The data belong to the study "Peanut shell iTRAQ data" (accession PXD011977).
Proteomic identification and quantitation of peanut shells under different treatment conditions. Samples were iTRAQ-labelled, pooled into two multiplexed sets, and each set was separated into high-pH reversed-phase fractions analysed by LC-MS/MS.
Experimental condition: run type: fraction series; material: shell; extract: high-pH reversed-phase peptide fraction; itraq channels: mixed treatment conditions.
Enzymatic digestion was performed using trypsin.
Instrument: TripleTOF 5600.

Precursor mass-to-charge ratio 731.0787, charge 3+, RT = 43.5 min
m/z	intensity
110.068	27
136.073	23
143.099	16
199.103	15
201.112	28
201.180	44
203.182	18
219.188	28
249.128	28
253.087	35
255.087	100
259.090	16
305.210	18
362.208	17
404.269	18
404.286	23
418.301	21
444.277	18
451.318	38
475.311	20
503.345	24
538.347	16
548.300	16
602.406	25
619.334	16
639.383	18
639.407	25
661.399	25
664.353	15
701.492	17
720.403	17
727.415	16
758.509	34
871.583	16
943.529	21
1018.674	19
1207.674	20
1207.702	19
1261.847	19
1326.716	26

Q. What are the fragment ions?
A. 451.318 y1, 1326.716 b9, 639.407 y3, 943.529 b6-18, 720.403 b10^2, 619.334 b3, 548.300 b2, 538.347 y2

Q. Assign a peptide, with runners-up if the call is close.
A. [+304.2054]-QDALQTLHDLITSK[+304.2054], 99%

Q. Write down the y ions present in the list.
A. y1, y2 and y3.

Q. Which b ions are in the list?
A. b2, b3, b9 and b10.

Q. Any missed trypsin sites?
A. There are none.